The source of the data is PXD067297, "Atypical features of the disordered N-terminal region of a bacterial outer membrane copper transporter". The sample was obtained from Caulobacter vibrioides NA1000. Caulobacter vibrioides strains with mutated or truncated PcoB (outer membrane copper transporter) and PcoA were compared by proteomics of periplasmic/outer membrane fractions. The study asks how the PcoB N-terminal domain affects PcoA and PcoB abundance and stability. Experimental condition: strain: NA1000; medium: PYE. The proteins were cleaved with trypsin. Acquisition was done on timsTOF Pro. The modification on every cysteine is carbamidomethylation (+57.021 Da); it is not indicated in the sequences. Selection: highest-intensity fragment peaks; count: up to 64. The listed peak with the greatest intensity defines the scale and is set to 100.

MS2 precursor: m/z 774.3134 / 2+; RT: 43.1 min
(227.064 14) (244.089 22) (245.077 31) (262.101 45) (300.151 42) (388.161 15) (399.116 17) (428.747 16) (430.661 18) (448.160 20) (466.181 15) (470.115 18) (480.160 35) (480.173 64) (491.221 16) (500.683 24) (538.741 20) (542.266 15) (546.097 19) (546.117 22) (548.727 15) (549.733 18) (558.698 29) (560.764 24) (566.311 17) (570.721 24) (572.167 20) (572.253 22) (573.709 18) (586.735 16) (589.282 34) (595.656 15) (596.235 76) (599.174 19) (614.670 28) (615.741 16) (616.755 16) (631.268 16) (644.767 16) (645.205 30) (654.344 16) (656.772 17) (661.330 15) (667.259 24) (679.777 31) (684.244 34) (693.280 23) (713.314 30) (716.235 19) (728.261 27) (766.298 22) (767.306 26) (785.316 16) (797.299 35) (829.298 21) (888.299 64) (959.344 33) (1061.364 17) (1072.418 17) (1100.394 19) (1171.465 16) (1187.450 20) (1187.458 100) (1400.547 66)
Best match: no reliable match
Neutral mass: 1546.612 Da